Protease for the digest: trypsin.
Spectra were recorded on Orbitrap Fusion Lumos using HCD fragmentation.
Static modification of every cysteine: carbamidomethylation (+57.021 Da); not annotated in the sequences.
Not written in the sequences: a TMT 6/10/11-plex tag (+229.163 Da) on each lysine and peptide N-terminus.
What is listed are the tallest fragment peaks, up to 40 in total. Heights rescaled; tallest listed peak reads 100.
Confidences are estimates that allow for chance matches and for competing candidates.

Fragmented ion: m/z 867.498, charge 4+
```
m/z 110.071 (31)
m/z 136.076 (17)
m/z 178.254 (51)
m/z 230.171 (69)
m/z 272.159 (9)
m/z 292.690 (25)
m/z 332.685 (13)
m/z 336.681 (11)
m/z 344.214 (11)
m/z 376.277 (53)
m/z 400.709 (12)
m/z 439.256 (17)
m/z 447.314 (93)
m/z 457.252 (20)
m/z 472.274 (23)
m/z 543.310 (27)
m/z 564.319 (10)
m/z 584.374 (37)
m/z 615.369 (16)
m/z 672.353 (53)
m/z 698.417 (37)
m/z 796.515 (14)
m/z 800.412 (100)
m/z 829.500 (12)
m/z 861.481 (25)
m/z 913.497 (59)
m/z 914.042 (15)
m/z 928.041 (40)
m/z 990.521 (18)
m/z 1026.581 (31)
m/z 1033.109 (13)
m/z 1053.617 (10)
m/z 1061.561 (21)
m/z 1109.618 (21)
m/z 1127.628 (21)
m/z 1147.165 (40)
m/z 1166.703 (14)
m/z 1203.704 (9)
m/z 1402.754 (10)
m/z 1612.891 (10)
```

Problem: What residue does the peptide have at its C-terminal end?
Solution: It is lysine (K).

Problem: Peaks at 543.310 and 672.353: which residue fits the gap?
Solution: gap=129.043; residue=glutamate (E); residue mass=129.043

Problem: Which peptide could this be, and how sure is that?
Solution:
1) NQAEQLLTLQEKPILDIAEYNHAK, probability 99%

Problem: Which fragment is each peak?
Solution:
mz,ion
376.28,y1
447.31,y2
584.37,y3
292.69,y3++
698.42,y4
861.48,y5
990.52,y6
1061.56,y7
1402.75,y10
1612.89,y12
344.21,b1
472.27,b2
543.31,b3
672.35,b4
800.41,b5
913.50,b6
1026.58,b7
1127.63,b8
928.04,b12++
1033.11,b14++
1147.17,b16++
1203.70,b17++
1109.62,b8-H2O
439.26,int PILD
615.37,int QEK
110.07,imm H
136.08,imm Y
230.17,whole tag